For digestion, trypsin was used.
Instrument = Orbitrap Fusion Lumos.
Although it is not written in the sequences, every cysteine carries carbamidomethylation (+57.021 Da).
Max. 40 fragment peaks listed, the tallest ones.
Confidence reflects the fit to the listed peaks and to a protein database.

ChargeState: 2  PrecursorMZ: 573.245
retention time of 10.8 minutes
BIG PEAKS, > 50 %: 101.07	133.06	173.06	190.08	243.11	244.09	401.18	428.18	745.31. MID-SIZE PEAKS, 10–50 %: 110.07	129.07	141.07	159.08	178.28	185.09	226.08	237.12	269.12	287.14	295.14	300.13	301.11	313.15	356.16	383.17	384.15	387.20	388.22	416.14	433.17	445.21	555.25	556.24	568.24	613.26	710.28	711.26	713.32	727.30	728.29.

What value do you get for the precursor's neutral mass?
The calculation (m/z − 1.00728) × 2 returns 1144.475 Da.

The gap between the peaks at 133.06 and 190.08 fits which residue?
Delta = 57.02; match: glycine (G) (residue mass 57.02).

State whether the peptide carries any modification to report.
No reportable modification.

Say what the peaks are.
- 133.06: y1 +N
- 190.08: y2 +G
- 433.17: y4 +DQ
- 745.31: y7 +PSQ
- 159.08: b2 +GT
- 287.14: b3 +Q
- 401.18: b4 +N
- 713.32: b7 +PSQ
- 173.06: y2-NH3
- 300.13: y3-H2O
- 301.11: y3-NH3
- 416.14: y4-NH3
- 727.30: y7-H2O
- 728.29: y7-NH3
- 141.07: b2-H2O
- 269.12: b3-H2O
- 383.17: b4-H2O
- 384.15: b4-NH3
- 568.24: b6-NH3
- 185.09: int PS
- 243.11: int QN
- 244.09: int QD
- 295.14: int PSQ-H2O
- 313.15: int PSQ
- 428.18: int PSQD
- 556.24: int PSQDQ
- 613.26: int PSQDQG
- 101.07: imm. Q

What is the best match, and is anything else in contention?
- GTQNPSQDQGN 99%

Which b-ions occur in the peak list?
b2, b3, b4 and b7.